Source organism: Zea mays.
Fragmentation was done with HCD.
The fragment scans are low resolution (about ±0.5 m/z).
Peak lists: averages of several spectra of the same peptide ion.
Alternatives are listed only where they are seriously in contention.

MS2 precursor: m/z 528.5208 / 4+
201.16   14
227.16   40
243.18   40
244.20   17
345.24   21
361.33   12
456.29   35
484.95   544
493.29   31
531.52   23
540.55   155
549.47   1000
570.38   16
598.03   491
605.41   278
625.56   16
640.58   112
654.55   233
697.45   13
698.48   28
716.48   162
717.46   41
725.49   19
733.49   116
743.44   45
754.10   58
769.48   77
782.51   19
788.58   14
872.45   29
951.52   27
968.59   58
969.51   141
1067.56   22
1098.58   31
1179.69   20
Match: KPGDRVEADEPIAQIETDK
Reliability: good, 90%
Other contenders: none
Elemental formula: C89H147N25O34 | Order taken from the database: K1-E7, A8-D9, I15-K19
Assignments: 549.47: b10^2+, 484.95: b9^2+, 598.03: b11^2+, 605.41: y5, 654.55: b12^2+, 716.48: y6-NH3, 540.55: b10-H2O^2+, 733.49: y6, 968.59: b9, 754.10: b14^2+, 717.46: y6-NH3 M+1, 951.52: b9-NH3, 345.24: y3-H2O, 782.51: b7